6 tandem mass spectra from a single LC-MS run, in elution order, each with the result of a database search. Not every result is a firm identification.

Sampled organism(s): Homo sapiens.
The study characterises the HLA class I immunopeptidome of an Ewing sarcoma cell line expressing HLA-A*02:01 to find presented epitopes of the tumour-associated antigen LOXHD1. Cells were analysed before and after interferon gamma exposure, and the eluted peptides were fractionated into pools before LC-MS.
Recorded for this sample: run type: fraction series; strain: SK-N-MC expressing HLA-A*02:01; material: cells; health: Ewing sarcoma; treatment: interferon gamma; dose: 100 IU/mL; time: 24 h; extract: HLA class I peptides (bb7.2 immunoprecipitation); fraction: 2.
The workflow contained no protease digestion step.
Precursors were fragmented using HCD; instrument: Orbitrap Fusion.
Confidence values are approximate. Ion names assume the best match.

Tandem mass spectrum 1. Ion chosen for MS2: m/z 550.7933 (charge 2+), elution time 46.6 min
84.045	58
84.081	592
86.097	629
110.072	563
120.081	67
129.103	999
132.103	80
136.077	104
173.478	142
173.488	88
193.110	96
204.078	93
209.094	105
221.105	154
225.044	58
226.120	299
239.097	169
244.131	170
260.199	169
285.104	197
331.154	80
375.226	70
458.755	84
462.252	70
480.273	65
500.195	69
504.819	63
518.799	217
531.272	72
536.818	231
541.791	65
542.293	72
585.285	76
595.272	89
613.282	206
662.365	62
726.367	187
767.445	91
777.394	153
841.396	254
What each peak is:
132.103 → y1+
260.199 → y2+
375.226 → y3+
285.104 → b2+
500.195 → b4+
613.282 → b5+
726.367 → b6+
841.396 → b7+
221.105 → b2-CH4SO+
595.272 → b5-H2O+
662.365 → b6-CH4SO+
777.394 → b7-CH4SO+
585.285 → a5+
518.799 → precursor-CH4SO++
541.791 → precursor-H2O++
84.045 → immonium Q-NH3
84.081 → immonium K-NH3
86.097 → immonium L/I
110.072 → immonium H
542.293 → precursor-H2O++ isotope
Peptide call: HM(ox)QSIIDKL
Reliability: 0.99

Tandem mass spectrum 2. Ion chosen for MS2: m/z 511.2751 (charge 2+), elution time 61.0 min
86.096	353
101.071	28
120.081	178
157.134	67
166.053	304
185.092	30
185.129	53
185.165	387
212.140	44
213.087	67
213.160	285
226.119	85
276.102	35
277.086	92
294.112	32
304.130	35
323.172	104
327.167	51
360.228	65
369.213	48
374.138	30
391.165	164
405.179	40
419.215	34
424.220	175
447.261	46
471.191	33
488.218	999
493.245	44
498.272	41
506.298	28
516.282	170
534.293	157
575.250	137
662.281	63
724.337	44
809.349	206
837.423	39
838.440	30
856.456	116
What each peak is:
724.337 → y6+
837.423 → y7+
419.215 → y7++
185.129 → b2+
157.134 → a2+
86.096 → immonium L/I
Peptide call: ALLGMM(ox)KEL
Reliability: 0.50
Lower-ranked matches: ALLGM(ox)MKEL (0.40)
Protein: Probable E3 ubiquitin-protein ligase HERC6 (HERC6, Q8IVU3) | Taxon: Homo sapiens
Looks chimeric with: VLFSSPPQM(ox)/2 at m/z 511.26, with y1+ 166.053, b2+ 213.160, y2+ 294.112, b3+ 360.228, y3+ 391.165, b4+ 447.261, y4+ 488.218, b5+ 534.293, y5+ 575.250, y6+ 662.281, y7+ 809.349, b8+ 856.456

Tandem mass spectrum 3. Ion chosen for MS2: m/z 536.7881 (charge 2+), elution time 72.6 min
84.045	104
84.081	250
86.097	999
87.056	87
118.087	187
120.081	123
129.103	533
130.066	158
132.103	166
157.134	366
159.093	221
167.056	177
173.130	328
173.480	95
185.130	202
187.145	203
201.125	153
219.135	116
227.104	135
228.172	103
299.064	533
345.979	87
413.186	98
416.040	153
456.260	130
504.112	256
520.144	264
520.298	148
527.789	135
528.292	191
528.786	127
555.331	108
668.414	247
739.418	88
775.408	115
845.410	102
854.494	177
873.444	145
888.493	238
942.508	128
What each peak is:
118.087 → y1+
219.135 → y2+
845.410 → y7+
228.172 → b2+
739.418 → b6+
201.125 → y2-H2O+
527.789 → precursor-H2O++
84.045 → immonium E-H2O
84.081 → immonium K-NH3
159.093 → immonium W
Peptide call: KVPEWVDTV
Reliability: 0.90
Protein: Small ribosomal subunit protein eS19 (RPS19, P39019) | Taxon: Homo sapiens

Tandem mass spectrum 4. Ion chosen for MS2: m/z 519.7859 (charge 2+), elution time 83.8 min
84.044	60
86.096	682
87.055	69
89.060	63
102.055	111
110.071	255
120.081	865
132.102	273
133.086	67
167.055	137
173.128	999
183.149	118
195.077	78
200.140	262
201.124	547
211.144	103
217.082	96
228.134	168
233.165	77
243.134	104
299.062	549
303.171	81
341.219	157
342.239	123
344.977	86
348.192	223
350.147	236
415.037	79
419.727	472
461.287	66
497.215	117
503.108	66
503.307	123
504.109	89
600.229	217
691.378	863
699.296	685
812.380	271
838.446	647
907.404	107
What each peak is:
132.102 → y1+
342.239 → y3+
691.378 → y6+
838.446 → y7+
419.727 → y7++
201.124 → b2+
348.192 → b3+
461.287 → y4-H2O+
173.128 → a2+
183.149 → int. PL-CO
211.144 → int. PL
350.147 → int. PDH
497.215 → int. FPDH
86.096 → immonium L/I
110.071 → immonium H
120.081 → immonium F
Peptide call: SLFPDHPLL
Reliability: 0.99
Protein: 6-phosphogluconolactonase (PGLS, O95336) | Taxon: Homo sapiens

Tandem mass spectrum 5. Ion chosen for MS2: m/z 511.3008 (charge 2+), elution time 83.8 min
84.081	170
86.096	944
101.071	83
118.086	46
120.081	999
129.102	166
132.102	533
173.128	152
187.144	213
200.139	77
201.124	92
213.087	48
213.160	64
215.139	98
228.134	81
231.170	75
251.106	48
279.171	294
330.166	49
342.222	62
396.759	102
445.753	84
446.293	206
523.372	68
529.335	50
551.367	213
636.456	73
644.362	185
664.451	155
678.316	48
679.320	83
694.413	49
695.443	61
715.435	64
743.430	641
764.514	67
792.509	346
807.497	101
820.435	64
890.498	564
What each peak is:
132.102 → y1+
279.171 → y2+
529.335 → b5+
644.362 → b6+
743.430 → b7+
890.498 → b8+
445.753 → b8++
715.435 → a7+
173.128 → int. LS-CO
201.124 → int. LS
84.081 → immonium K-NH3
86.096 → immonium L/I
120.081 → immonium F
Peptide call: KLSSLDVFI
Reliability: 0.98
Protein: Peroxisomal membrane protein PMP34 (SLC25A17, O43808) | Taxon: Homo sapiens

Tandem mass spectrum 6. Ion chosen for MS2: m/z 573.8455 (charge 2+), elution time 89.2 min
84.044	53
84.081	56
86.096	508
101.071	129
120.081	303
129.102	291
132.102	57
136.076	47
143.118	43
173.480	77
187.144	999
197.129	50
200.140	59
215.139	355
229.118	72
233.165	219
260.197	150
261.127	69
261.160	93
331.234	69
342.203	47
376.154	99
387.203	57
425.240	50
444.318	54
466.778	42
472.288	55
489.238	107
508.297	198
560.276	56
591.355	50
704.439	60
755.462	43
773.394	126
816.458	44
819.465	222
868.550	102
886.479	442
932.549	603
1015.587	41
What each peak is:
132.102 → y1+
260.197 → y2+
331.234 → y3+
444.318 → y4+
591.355 → y5+
704.439 → y6+
819.465 → y7+
932.549 → y8+
466.778 → y8++
215.139 → b2+
816.458 → b7+
1015.587 → b9+
508.297 → b9++
755.462 → y7-CH4SO+
868.550 → y8-CH4SO+
197.129 → b2-H2O+
425.240 → b4-H2O+
187.144 → a2+
200.140 → int. AK
229.118 → int. LD
261.127 → int. LM(ox)
342.203 → int. LLD
376.154 → int. DLM(ox)
489.238 → int. LDLM(ox)
84.081 → immonium K-NH3
86.096 → immonium L/I
Peptide call: TLLDLM(ox)IAKI
Reliability: 0.99
Protein: Ataxin-10 (ATXN10, Q9UBB4) | Taxon: Homo sapiens